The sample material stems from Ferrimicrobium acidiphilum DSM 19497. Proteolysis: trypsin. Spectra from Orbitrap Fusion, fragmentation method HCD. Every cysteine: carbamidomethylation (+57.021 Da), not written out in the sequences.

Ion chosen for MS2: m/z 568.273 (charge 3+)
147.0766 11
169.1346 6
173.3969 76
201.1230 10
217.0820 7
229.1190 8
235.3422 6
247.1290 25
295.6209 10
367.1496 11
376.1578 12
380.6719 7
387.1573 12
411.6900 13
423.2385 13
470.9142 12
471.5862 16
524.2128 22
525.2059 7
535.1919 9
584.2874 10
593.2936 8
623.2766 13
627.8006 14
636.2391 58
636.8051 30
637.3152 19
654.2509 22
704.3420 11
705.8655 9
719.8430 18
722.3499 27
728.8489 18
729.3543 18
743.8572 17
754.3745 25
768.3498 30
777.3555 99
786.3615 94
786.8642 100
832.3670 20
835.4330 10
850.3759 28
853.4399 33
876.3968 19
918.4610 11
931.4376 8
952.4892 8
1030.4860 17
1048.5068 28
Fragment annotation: 247.1290 [y2+ +DL]; 754.3745 [y7+]; 853.4399 [y8+ +V]; 654.2509 [b7+]; 376.1578 [b8++ +P]; 850.3759 [b9+ +V]; 1048.5068 [b11+ +VV]; 593.2936 [b12++ +H]; 636.8051 [b13++ +S]; 728.8489 [b15++ +PS]; 786.3615 [b16++ +D]; 229.1190 [y2-H2O+]; 835.4330 [y8-H2O+]; 535.1919 [b6-H2O+]; 636.2391 [b7-H2O+]; 367.1496 [b8-H2O++]; 832.3670 [b9-H2O+]; 931.4376 [b10-H2O+]; 1030.4860 [b11-H2O+]; 584.2874 [b12-H2O++]; 627.8006 [b13-H2O++]; 719.8430 [b15-H2O++]; 777.3555 [b16-H2O++]; 423.2385 [int. VVHS]; 729.3543 [b15++ iso1]; 786.8642 [b16++ iso1]
Interpretation: EGGDHGTPVVVHSPSDL
Assignment confidence: 99%
Mods: none | Elemental formula: C72H111N21O27 | Calculated mass: 1701.7958 Da | Explained intensity: 66% | Bond coverage: 9 of 16 | Protein's organism: Ferrimicrobium acidiphilum | Specificity: one end was not made by the enzyme | Order not shown by the fragments: E1-T7, P14-S15